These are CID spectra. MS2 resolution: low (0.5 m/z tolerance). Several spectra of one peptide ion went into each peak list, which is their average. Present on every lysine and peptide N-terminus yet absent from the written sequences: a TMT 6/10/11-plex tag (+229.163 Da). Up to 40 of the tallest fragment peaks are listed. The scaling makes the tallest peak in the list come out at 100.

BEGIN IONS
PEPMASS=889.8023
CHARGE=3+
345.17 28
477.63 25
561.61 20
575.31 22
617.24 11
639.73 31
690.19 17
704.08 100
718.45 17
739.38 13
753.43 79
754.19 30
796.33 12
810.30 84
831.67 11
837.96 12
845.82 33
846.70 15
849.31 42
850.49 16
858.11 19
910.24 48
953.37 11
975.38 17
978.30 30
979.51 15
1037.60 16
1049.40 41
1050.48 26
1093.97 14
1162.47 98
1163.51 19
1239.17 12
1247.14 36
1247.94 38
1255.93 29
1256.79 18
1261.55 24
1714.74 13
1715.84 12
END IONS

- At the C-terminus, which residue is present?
  Arginine [R].

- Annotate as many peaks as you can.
  345.17 -> b1 | 477.63 -> b4^2 | 575.31 -> b6^2 | 617.24 -> y6 | 639.73 -> b7^2 | 704.08 -> b8^2 | 718.45 -> y7 | 753.43 -> b9^2 | 810.30 -> b10^2 | 831.67 -> b19^3 | 845.82 -> b11^2 | 849.31 -> y8 | 850.49 -> y8 isotope | 858.11 -> y16^2 | 910.24 -> b12^2 | 953.37 -> b4 | 975.38 -> b13^2 | 978.30 -> y9 | 1049.40 -> y10 | 1093.97 -> y18^2 | 1162.47 -> y11 | 1163.51 -> y11 isotope | 1247.14 -> b19^2 | 1261.55 -> y12 | 1714.74 -> y16 | 1715.84 -> y16 isotope

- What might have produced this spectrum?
  DHNKPVQEVLAEMTNGGVDR (99%)

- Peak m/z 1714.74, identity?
  The peak at m/z 1714.74 belongs to y16, i.e. the last 16 residues (PVQEVLAEMTNGGVDR), charge 1+.

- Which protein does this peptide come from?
  Alcohol dehydrogenase 1 (ADH1, P00333), residues 248 to 267.

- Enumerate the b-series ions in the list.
  b1, b4, b6, b7, b8, b9, b10, b11, b12, b13 and b19.

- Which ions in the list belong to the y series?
  y6, y7, y8, y9, y10, y11, y12, y16 and y18.